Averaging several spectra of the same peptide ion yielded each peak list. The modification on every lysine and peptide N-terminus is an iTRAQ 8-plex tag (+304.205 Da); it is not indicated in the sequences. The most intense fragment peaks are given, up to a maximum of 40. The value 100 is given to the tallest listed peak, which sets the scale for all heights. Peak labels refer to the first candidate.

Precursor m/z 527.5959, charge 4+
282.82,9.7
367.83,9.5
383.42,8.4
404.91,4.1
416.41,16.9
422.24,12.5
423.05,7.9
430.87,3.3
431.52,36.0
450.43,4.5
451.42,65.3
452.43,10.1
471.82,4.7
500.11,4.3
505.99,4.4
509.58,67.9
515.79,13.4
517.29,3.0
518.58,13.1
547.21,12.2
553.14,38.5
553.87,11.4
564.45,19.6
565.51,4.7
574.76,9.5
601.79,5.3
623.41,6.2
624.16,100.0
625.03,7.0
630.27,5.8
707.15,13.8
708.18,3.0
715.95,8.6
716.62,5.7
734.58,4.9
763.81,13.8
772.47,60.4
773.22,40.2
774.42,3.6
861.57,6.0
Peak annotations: {"451.42": "y1", "564.45": "y2", "282.82": "y2++", "861.57": "y5", "431.52": "y5++", "601.79": "y8++", "404.91": "b2++", "574.76": "b5++", "624.16": "b6++", "715.95": "b8++", "772.47": "b9++", "422.24": "y5-H2O++", "471.82": "y6-H2O++", "707.15": "b8-H2O++", "452.43": "y1 M+1", "565.51": "y2 M+1"}
Suggested sequence: AKPELVPSLLK, very strong, 99%
Modified residues: only the fixed ones; Formula: C77[13C]21H171N22[15N]3O24; Calculated mass: 2106.3544 Da; Matched intensity: 55%; Bond coverage: 7 of 10; Protein: Thylakoid lumenal 29 kDa protein, chloroplastic (TL29, P82281); Organism: Arabidopsis thaliana; Order not shown by the fragments: A1-K2, E4-L5, P7-S8

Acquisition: Sample species: Arabidopsis thaliana. Fragmented by CID. Fragments were measured at unit resolution, so match them within 0.5 m/z.